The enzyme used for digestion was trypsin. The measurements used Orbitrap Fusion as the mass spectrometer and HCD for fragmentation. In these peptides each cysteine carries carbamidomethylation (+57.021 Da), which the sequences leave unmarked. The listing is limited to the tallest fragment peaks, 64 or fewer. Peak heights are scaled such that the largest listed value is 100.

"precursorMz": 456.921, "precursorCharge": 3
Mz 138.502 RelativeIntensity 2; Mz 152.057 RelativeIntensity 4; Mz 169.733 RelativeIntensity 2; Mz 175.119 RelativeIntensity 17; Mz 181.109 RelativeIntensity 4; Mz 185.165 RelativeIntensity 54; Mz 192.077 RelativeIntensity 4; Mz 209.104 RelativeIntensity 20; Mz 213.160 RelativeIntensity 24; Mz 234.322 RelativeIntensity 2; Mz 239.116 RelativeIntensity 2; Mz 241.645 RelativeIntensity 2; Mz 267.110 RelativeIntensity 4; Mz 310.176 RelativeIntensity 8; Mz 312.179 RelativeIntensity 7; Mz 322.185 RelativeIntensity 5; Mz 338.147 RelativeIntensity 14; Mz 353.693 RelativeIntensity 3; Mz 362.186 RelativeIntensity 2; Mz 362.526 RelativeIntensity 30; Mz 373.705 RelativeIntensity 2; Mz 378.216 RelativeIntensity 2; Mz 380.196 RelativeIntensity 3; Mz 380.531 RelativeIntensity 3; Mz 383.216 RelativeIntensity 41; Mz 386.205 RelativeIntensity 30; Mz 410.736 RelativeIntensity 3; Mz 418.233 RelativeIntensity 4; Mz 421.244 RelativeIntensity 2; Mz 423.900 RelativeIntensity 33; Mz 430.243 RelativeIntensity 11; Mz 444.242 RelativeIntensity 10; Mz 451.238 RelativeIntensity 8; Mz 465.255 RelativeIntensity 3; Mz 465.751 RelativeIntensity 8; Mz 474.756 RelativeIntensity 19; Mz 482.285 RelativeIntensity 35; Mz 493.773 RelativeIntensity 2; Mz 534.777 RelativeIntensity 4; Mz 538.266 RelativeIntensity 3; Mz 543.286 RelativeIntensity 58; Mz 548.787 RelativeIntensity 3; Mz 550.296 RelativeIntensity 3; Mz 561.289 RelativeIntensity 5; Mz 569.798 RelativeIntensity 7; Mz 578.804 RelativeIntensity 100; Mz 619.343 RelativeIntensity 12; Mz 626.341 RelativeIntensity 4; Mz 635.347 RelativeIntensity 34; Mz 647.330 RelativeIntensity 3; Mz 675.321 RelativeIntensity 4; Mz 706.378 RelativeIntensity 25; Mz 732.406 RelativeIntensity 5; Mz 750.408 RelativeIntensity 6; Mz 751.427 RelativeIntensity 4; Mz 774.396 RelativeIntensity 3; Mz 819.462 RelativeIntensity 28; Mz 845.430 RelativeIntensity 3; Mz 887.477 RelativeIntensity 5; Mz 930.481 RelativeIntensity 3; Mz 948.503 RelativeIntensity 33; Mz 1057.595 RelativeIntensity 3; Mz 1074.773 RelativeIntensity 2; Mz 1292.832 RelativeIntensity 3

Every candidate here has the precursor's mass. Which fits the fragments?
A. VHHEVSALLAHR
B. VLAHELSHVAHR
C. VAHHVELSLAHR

Candidate B, VLAHELSHVAHR. For the b and y ions, the match counts are 6 for A, 20 for B and 6 for C.

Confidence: 99%
Identified fragments: 175.119 y1, 181.109 AH-CO internal, 185.165 a2, 209.104 AH internal, 213.160 b2, 239.116 HE-CO internal, 241.645 y4++, 267.110 HE internal, 310.176 y5++, 312.179 y2, 338.147 AHE internal, 353.693 y6++, 362.186 HEL-H2O internal, 362.526 y9+++, 380.196 HEL internal, 383.216 y3, 386.205 y10+++, 423.900 y11+++, 444.242 b8++, 465.255 y4-NH3, 465.751 y8-H2O++, 474.756 y8++, 482.285 y4, 493.773 b9++, 534.777 y9-NH3++, 543.286 y9++, 550.296 b5, 569.798 y10-H2O++, 578.804 y10++, 619.343 y5, 626.341 y11-H2O++, 635.347 y11++, 706.378 y6, 732.406 b7-H2O, 819.462 y7, 887.477 b8, 948.503 y8